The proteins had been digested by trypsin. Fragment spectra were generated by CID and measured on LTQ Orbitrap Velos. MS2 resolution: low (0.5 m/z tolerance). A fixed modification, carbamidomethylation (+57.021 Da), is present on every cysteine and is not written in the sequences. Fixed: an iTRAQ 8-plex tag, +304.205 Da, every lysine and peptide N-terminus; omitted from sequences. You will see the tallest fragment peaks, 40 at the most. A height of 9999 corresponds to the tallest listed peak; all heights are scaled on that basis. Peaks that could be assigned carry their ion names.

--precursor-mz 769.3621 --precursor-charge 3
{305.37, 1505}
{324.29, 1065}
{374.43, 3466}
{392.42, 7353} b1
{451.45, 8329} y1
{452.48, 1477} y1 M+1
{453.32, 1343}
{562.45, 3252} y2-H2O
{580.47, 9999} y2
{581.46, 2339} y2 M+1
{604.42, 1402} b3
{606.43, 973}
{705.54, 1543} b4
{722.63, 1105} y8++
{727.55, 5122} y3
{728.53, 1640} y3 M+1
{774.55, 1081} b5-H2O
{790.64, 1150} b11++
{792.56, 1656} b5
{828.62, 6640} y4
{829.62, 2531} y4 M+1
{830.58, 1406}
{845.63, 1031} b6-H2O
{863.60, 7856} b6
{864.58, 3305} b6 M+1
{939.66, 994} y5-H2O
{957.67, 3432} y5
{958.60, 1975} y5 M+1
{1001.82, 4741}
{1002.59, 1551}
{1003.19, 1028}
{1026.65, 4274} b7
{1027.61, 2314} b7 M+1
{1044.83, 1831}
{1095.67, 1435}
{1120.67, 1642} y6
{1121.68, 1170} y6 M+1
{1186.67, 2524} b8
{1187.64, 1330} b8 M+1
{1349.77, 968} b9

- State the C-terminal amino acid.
  K, that is, lysine.

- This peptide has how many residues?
  14 residues.

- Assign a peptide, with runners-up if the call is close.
  SPDTSAYCYETM(+15.99)EK, 0.99

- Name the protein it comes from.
  Microtubule-associated protein 1B (Map1b, P15205, Rattus norvegicus), residues 2027 to 2040.

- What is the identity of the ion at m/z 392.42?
  m/z 392.42 is b1: the first residue (S), charge 1+.